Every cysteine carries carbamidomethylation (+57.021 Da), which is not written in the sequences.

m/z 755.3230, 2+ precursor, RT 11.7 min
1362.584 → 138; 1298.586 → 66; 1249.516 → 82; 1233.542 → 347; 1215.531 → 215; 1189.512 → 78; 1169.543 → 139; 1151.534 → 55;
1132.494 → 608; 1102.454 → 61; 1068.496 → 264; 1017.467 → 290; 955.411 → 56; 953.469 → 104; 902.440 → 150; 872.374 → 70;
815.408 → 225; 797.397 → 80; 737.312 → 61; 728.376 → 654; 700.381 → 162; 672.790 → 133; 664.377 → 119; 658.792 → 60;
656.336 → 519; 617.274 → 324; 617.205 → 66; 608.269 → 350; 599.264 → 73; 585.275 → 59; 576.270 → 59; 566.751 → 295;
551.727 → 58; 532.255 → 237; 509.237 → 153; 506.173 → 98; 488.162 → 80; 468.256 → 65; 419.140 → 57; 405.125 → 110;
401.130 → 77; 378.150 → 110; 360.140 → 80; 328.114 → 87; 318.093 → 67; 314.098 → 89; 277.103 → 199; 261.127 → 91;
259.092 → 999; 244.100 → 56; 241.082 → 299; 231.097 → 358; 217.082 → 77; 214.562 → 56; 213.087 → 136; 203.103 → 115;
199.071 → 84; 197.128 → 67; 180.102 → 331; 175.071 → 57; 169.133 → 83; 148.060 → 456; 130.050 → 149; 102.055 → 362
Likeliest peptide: LM[Oxidation]DRPVSSDDTEE 0.99
Modifications: oxidation on M2 | Error: +0.9 ppm | Intensity explained: 78% | Bonds covered: 9 of 12 | Species: Legionella pneumophila | Termini: one end was not made by the enzyme
Interpreted peaks:
1362.584 → 138 [b12]; 1298.586 → 66 [b12-CH4SO]; 1249.516 → 82 [y11]; 1233.542 → 347 [b11]; 1215.531 → 215 [b11-H2O]; 1189.512 → 78 [?]; 1169.543 → 139 [b11-CH4SO]; 1151.534 → 55 [?];
1132.494 → 608 [b10]; 1102.454 → 61 [?]; 1068.496 → 264 [b10-CH4SO]; 1017.467 → 290 [b9]; 955.411 → 56 [?]; 953.469 → 104 [b9-CH4SO]; 902.440 → 150 [b8]; 872.374 → 70 [?];
815.408 → 225 [b7]; 797.397 → 80 [b7-H2O]; 737.312 → 61 [?]; 728.376 → 654 [b6]; 700.381 → 162 [a6]; 672.790 → 133 [b12-H2O++]; 664.377 → 119 [b6-CH4SO]; 658.792 → 60 [?];
656.336 → 519 [?]; 617.274 → 324 [b11++]; 617.205 → 66 [?]; 608.269 → 350 [b11-H2O++]; 599.264 → 73 [?]; 585.275 → 59 [?]; 576.270 → 59 [?]; 566.751 → 295 [b10++];
551.727 → 58 [?]; 532.255 → 237 [b4]; 509.237 → 153 [b9++]; 506.173 → 98 [?]; 488.162 → 80 [?]; 468.256 → 65 [b4-CH4SO]; 419.140 → 57 [SDDT internal]; 405.125 → 110 [SSDD internal];
401.130 → 77 [?]; 378.150 → 110 [y3]; 360.140 → 80 [y3-H2O]; 328.114 → 87 [?]; 318.093 → 67 [SDD internal]; 314.098 → 89 [?]; 277.103 → 199 [y2]; 261.127 → 91 [b2];
259.092 → 999 [y2-H2O]; 244.100 → 56 [?]; 241.082 → 299 [?]; 231.097 → 358 [TE internal]; 217.082 → 77 [DT internal]; 214.562 → 56 [?]; 213.087 → 136 [TE-H2O internal]; 203.103 → 115 [TE-CO internal];
199.071 → 84 [DT-H2O internal]; 197.128 → 67 [b2-CH4SO]; 180.102 → 331 [?]; 175.071 → 57 [SS internal]; 169.133 → 83 [?]; 148.060 → 456 [y1]; 130.050 → 149 [y1-H2O]; 102.055 → 362 [immonium E]

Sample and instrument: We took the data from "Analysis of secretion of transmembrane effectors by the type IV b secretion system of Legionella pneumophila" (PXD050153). The sample was taken from Legionella pneumophila. The study asks how transmembrane-domain effectors of Legionella pneumophila are secreted by the type IVb (Dot/Icm) secretion system. Bacterial crude membranes were separated on a sucrose density gradient into 12 fractions, and fractions were analysed by in-gel digestion and LC-MS/MS to profile effector localisation. Some inner membrane samples were urea-extracted before analysis. Digestion protease: trypsin. Data were collected with HCD fragmentation on Q Exactive.